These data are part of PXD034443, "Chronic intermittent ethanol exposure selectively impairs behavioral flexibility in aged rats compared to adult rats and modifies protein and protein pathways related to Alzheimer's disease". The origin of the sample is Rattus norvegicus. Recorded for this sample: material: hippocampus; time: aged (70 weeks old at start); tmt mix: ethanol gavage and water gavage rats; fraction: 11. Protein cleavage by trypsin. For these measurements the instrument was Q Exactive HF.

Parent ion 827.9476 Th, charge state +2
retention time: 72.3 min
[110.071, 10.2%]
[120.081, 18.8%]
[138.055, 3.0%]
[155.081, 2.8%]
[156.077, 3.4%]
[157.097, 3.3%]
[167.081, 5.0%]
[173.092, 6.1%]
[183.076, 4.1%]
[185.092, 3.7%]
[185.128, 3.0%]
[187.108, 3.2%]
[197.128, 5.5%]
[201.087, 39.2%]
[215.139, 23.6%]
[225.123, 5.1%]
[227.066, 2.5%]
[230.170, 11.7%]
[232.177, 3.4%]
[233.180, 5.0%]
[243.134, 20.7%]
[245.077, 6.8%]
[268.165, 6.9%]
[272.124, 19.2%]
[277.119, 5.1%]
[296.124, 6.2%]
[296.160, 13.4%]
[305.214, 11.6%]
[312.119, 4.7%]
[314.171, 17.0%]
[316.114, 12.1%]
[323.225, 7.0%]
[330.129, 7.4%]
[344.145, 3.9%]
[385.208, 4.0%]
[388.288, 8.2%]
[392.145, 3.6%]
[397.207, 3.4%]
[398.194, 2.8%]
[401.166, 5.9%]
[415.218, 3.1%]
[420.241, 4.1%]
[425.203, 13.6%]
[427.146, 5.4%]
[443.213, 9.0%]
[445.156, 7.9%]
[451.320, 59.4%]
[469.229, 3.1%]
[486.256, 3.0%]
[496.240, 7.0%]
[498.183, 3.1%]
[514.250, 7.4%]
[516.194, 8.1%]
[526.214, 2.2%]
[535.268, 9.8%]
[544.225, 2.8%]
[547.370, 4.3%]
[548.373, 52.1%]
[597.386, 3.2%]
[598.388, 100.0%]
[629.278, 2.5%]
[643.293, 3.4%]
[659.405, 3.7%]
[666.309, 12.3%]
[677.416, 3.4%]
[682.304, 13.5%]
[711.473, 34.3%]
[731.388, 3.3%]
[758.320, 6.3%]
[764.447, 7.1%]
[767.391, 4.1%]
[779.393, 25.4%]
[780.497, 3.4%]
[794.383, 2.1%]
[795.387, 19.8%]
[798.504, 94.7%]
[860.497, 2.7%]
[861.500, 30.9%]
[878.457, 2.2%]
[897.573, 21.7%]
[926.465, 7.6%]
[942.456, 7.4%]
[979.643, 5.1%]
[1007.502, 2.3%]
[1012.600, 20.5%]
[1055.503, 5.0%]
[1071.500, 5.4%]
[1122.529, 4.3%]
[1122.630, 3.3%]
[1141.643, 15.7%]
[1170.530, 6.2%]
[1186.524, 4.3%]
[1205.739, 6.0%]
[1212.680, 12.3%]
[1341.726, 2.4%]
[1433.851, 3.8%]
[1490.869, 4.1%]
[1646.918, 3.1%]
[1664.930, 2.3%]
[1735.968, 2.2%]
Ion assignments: 598.39 (y2+); 798.50 (y4+); 451.32 (y1+); 201.09 (int AE); 711.47 (y3+); 215.14 (a2+); 897.57 (y5+); 243.13 (b2+); 1012.60 (y6+); 272.12 (int AEA); 120.08 (imm. F); 314.17 (b3+); 1141.64 (y7+); 425.20 (b4-H2O+); 296.16 (b3-H2O+); 1212.68 (y8+); 316.11 (int AED); 305.21 (whole tag); 443.21 (b4+); 445.16 (int EAED); 514.25 (b5+); 330.13 (int EAE); 496.24 (b5-H2O+); 245.08 (int ED); 758.32 (b7+); 173.09 (int AE-CO); 401.17 (int AEAE); 225.12 (b2-H2O+); 312.12 (int EAE-H2O); 183.08 (int AE-H2O); 385.21 (int LAEA); 344.15 (int EDV); 643.29 (b6+); 780.50 (y4-H2O+); 187.11 (int VS); 415.22 (a4+); 185.13 (int LA); 486.26 (a5+); 227.07 (int ED-H2O); 1341.73 (y9+)
Proposed peptides:
#1 ELAEAEDVSIFK(tmtpro) (prob. 99%)
PTMs: a TMTpro tag on K12; Molecular formula: C68[13C]7H120N14[15N]2O25; Calculated monoisotopic mass: 1653.8786 Da; Precursor mass error: +1.2 ppm; Intensity explained: 62%; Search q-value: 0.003; Measured neutral mass: 1653.881 Da